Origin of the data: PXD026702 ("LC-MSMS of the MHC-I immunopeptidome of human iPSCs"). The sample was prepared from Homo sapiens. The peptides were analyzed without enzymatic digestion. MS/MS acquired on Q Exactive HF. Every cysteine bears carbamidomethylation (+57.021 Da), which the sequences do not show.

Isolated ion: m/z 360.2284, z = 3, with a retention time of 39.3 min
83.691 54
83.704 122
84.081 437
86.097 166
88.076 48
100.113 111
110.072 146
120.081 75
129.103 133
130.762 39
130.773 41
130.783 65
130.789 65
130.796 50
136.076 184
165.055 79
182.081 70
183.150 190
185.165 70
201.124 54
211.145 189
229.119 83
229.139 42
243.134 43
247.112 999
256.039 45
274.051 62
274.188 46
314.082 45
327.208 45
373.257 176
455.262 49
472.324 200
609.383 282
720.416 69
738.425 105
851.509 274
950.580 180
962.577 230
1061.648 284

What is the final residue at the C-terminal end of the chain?
V, that is, valine.

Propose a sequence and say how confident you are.
KVLEHVVRV
Probability: 99%
Competing matches: none found

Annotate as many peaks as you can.
84.081	K-17 immonium
86.097	L/I immonium
110.072	H immonium
211.145	b2-17
274.188	y2
373.257	y3
472.324	y4
609.383	y5
720.416	y6-18
738.425	y6
851.509	y7
950.580	y8

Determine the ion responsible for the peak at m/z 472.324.
It is y4 at m/z 472.324: the last 4 residues (VVRV), charge 1+.

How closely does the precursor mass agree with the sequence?
Error -2.3 ppm vs. calculated m/z 360.2292.